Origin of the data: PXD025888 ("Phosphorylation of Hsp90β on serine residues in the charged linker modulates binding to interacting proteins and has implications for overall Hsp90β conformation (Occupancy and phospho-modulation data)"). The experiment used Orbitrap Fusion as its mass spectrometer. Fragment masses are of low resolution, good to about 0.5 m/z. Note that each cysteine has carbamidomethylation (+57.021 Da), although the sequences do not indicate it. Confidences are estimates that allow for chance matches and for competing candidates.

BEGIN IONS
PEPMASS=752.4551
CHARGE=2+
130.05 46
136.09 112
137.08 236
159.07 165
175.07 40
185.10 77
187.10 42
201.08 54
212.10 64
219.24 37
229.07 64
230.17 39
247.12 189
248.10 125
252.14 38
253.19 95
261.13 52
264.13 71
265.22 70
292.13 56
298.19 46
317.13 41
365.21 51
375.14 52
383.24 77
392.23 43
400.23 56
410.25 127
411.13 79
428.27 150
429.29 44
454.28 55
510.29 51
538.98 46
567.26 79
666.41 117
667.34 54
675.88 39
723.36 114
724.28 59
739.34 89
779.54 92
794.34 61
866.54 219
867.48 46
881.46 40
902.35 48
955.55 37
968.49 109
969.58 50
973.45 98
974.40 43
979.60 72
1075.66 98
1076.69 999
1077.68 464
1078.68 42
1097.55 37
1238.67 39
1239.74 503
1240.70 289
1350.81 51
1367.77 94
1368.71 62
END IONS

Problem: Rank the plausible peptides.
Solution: K(+8.01)QYPISLVLAPTR(+10.01)
Chance of being right: 99%
Other candidates: none

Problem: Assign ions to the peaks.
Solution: 185.10 [y1 +R(+10.01)], 383.24 [y3 +PT], 454.28 [y4 +A], 567.26 [y5 +L], 666.41 [y6 +V], 779.54 [y7 +L], 866.54 [y8 +S], 979.60 [y9 +I], 1076.69 [y10 +P], 538.98 [y10^2], 1239.74 [y11 +Y], 1367.77 [y12 +Q], 265.22 [b2 +K(+8.01)Q], 428.27 [b3 +Y], 365.21 [y3-H2O], 1350.81 [y12-NH3], 247.12 [b2-H2O], 410.25 [b3-H2O], 400.23 [a3], 136.09 [immonium Y], 429.29 [b3 M+1], 667.34 [y6 M+1], 867.48 [y8 M+1], 1077.68 [y10 M+1], 1240.70 [y11 M+1], 1368.71 [y12 M+1]

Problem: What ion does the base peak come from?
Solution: m/z 1076.69, ion y10, the last 10 residues (PISLVLAPTR), charge 1+.

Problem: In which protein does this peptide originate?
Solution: ATP-dependent RNA helicase DDX3X (DDX3X, O00571), residues 264 to 276 (other genes whose proteins hold it: 1).